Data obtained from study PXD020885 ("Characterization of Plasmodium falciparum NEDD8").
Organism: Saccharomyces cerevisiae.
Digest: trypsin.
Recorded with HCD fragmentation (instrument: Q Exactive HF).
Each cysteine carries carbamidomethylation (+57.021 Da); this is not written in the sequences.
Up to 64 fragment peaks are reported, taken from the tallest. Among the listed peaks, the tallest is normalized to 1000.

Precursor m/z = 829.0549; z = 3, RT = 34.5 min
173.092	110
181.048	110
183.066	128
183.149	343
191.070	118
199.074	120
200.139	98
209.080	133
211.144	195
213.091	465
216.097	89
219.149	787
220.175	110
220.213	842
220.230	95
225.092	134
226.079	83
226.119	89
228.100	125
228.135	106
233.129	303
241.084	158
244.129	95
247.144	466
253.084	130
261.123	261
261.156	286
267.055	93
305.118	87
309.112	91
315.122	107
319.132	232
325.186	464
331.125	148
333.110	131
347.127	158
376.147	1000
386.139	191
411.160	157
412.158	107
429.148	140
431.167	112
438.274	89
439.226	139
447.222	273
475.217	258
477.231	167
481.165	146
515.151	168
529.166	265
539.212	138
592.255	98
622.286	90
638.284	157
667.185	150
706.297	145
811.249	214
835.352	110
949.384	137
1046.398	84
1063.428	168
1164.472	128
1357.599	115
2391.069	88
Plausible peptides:
1) FVYPYDVPLNLTNNENDTDNK (90%)
Modified residues: none; Molecular formula: C110H161N27O39; Error: -0.7 ppm; Share of listed intensity explained: 38%; Bond coverage: 9 of 20; Protein's organism: Saccharomyces cerevisiae; Measured neutral mass: 2484.143 Da; Order not fixed by the main ion series: F1-V2, Y3-L11, T18-D19, N20-K21
Matched peaks: 219.149 = a2; 244.129 = y2-17; 247.144 = b2; 261.156 = y2; 325.186 = PLN internal; 331.125 = NDT internal; 376.147 = PYD internal; 438.274 = PLNL internal; 475.217 = PYDV internal; 477.231 = y4; 539.212 = YPYD internal; 592.255 = y5; 706.297 = y6; 835.352 = y7; 949.384 = y8; 1046.398 = y9-17; 1063.428 = y9; 1164.472 = y10